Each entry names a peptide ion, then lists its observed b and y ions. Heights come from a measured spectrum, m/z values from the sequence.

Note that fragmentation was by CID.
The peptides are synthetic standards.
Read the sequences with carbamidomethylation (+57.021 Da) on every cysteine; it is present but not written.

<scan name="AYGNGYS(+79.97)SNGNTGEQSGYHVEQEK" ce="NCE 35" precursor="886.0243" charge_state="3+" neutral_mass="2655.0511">
<mz_values>1887.682 1491.671 1452.506 1390.623 1333.602 1266.442 1255.480 1211.483 1204.559 1190.959 1182.972 1165.395 1126.929 1125.950 1097.440 1076.501 1062.408 1051.352 1015.908 1012.874 994.330 989.469 932.447 888.893 831.871 803.361 793.255 769.384 746.339 695.815 667.305 632.325 626.257 602.783 538.754 533.257 495.238 466.727 463.194 406.172 404.214 385.196 292.129 276.155</mz_values>
<intensity_values>1.0 7.3 5.2 17.7 3.1 4.2 5.2 81.2 12.5 3.1 22.9 8.3 11.5 95.8 45.8 26.0 6.2 5.2 100.0 6.2 3.1 26.0 15.6 4.2 70.9 29.2 10.4 59.4 62.5 61.4 18.8 18.8 26.0 25.0 24.0 20.8 12.5 6.2 6.2 12.5 8.3 12.5 6.2 4.2</intensity_values>
<ion>"b18" "y13" "b14" "y12" "y11" "b12" "b23(2+)" "y22(2+)" "y10" "b22(2+)" "y21(2+)" "b11" "b21(2+)" "y20(2+)" "y19(2+)" "y9" "b20(2+)" "b10" "y18(2+)" "b19(2+)" "b9" "y8" "y7" "y16(2+)" "y15(2+)" "y14(2+)" "b7" "y6" "y13(2+)" "y12(2+)" "y11(2+)" "y5" "b6" "y10(2+)" "y9(2+)" "y4" "y8(2+)" "y7(2+)" "b5" "b4" "y3" "y6(2+)" "b3" "y2"</ion>
</scan>

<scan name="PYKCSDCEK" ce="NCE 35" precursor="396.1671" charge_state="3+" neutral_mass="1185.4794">
<mz_values>798.276 638.245 551.213 549.249 545.221 520.694 463.689 456.173 436.186 389.218 319.626 318.644 276.155 275.128 261.123 195.113 147.113</mz_values>
<intensity_values>7.0 2.0 8.0 6.0 31.0 20.0 16.0 5.0 10.0 100.0 2.0 4.0 3.0 2.0 4.0 1.0 7.0</intensity_values>
<ion>"y6" "y5" "y4" "b4" "y8(2+)" "b8(2+)" "y7(2+)" "b7(2+)" "y3" "b3" "y5(2+)" "b5(2+)" "y2" "b4(2+)" "b2" "b3(2+)" "y1"</ion>
</scan>

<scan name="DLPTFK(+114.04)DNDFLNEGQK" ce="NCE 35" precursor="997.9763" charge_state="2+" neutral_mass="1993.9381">
<mz_values>1766.834 1669.782 1663.760 1568.734 1534.717 1421.666 1420.674 1307.590 1179.528 1160.522 1064.501 1045.495 950.458 940.463 931.452 883.921 860.894 835.431 832.384 816.425 784.871 711.336 688.362 575.278 574.287 461.235 332.193</mz_values>
<intensity_values>1.0 1.0 3.0 3.0 2.0 16.0 4.0 3.0 21.0 5.0 11.0 2.0 5.0 10.0 8.0 100.0 1.0 16.0 1.0 5.0 14.0 1.0 8.0 11.0 1.0 5.0 5.0</intensity_values>
<ion>"y14" "y13" "b13" "y12" "b12" "y11" "b11" "b10" "y10" "b9" "y9" "b8" "y8" "y15(2+)" "b7" "y14(2+)" "b14(2+)" "y7" "b13(2+)" "b6" "y12(2+)" "y11(2+)" "y6" "y5" "b5" "y4" "y3"</ion>
</scan>

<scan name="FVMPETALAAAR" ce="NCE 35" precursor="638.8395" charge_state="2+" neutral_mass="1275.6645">
<mz_values>1102.560 1031.523 1030.535 960.486 899.495 889.449 802.442 776.365 705.328 673.399 604.280 572.352 565.305 515.771 501.314 450.251 388.230 378.185 317.193 247.144 246.156</mz_values>
<intensity_values>3.0 12.0 27.0 2.0 100.0 2.0 2.0 3.0 1.0 4.0 2.0 4.0 1.0 56.0 5.0 23.0 4.0 12.0 2.0 20.0 2.0</intensity_values>
<ion>"b11" "b10" "y10" "b9" "y9" "b8" "y8" "b7" "b6" "y7" "b5" "y6" "y11(2+)" "y10(2+)" "y5" "y9(2+)" "y4" "b3" "y3" "b2" "y2"</ion>
</scan>

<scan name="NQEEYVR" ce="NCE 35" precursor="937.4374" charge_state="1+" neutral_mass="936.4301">
<mz_values>823.394 763.326 695.336 664.257 566.293 501.194 437.251 372.151 274.187</mz_values>
<intensity_values>16.0 15.0 4.0 18.0 100.0 12.0 29.0 9.0 1.0</intensity_values>
<ion>"y6" "b6" "y5" "b5" "y4" "b4" "y3" "b3" "y2"</ion>
</scan>

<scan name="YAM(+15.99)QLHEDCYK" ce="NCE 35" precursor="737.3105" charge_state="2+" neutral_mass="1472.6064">
<mz_values>1327.508 1239.513 1164.445 1092.478 1004.414 964.419 889.387 851.335 760.345 714.276 664.258 655.779 623.286 620.260 585.234 582.726 546.743 510.202 470.207 382.143 310.176 235.108</mz_values>
<intensity_values>14.0 5.0 10.0 17.0 31.0 33.0 16.0 100.0 19.0 44.0 2.0 26.0 22.0 64.0 26.0 2.0 1.0 8.0 34.0 7.0 5.0 2.0</intensity_values>
<ion>"b10" "y9" "b9" "y8" "b8" "y7" "b7" "y6" "b6" "y5" "b10(2+)" "y10(2+)" "b5" "y9(2+)" "y4" "b9(2+)" "y8(2+)" "b4" "y3" "b3" "y2" "b2"</ion>
</scan>

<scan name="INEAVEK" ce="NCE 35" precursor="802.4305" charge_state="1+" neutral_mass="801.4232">
<mz_values>689.346 656.325 575.304 527.282 446.261 428.214 375.224 357.177 276.155 228.134</mz_values>
<intensity_values>27.0 68.0 60.0 59.0 100.0 71.0 53.0 28.0 26.0 3.0</intensity_values>
<ion>"y6" "b6" "y5" "b5" "y4" "b4" "y3" "b3" "y2" "b2"</ion>
</scan>

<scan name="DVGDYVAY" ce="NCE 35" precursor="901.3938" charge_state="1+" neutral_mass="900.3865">
<mz_values>786.367 720.320 687.298 649.283 630.277 550.214 515.250 387.151</mz_values>
<intensity_values>1.0 100.0 5.0 91.0 2.0 19.0 2.0 4.0</intensity_values>
<ion>"y7" "b7" "y6" "b6" "y5" "b5" "y4" "b4"</ion>
</scan>

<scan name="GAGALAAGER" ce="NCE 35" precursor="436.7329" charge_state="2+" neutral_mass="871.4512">
<mz_values>744.400 698.347 687.378 616.341 569.304 512.283 503.257 441.246 432.220 408.222 372.704 370.208 361.183 344.193 308.674 304.162 257.124 186.087 175.119 129.066</mz_values>
<intensity_values>11.0 5.0 5.0 55.0 5.0 36.0 100.0 2.0 22.0 4.0 12.0 63.0 57.0 2.0 3.0 6.0 28.0 7.0 12.0 3.0</intensity_values>
<ion>"y8" "b9" "y7" "y6" "b8" "b7" "y5" "b6" "y4" "y9(2+)" "y8(2+)" "b5" "y3" "y7(2+)" "y6(2+)" "y2" "b4" "b3" "y1" "b2"</ion>
</scan>